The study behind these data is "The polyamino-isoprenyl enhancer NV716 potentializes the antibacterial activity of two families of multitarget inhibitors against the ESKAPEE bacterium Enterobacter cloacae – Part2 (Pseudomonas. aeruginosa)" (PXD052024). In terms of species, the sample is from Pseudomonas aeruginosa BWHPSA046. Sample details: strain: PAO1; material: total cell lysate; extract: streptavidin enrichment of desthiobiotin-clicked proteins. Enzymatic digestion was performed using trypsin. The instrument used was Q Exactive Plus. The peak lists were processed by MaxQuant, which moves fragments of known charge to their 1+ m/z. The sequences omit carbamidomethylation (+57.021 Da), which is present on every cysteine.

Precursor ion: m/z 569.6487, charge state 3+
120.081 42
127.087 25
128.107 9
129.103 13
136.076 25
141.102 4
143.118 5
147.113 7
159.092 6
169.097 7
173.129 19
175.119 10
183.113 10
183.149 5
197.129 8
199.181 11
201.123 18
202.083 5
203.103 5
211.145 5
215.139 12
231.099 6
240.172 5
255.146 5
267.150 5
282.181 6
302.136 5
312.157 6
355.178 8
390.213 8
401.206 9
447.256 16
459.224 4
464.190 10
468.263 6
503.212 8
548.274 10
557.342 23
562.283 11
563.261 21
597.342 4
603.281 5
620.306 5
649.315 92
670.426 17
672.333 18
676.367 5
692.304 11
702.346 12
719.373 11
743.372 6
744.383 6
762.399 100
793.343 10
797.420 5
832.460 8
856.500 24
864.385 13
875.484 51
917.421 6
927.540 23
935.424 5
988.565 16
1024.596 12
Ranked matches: no peptide assigned
Measured neutral mass: 1705.924 Da